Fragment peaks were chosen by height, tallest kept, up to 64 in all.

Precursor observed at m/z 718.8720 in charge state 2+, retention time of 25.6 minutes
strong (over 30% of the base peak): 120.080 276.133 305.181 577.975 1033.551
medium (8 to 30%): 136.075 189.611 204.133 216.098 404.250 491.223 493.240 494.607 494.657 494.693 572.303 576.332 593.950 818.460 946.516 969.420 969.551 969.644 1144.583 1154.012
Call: GAFQSQLETAVTGK 99%
Elemental formula: C62H101N17O22; Monoisotopic mass: 1435.7307 Da; Precursor error: -0.9 ppm; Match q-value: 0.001; Protein match: Radial-spoke protein (SS50377_15690, V6LIL6); Measured neutral mass: 1435.729 Da; Order not shown by the fragments: G1-F3, L7-E8, T9-A10, G13-K14
Fragment annotation: 120.080 immonium F | 204.133 y2 | 216.098 int QS | 276.133 b3 | 305.181 y3 | 404.250 y4 | 491.223 b5 | 572.303 y11-H2O²⁺ | 576.332 y6 | 818.460 y8 | 946.516 y9 | 1033.551 y10 | 1144.583 y11-NH3

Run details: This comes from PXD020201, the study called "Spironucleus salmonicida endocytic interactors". In terms of species, the sample is from Spironucleus salmonicida. Conditions of this sample: extract: native anti-HA co-immunoprecipitation eluate. The protein sample was treated with trypsin for digestion. Instrument: Orbitrap Fusion Lumos.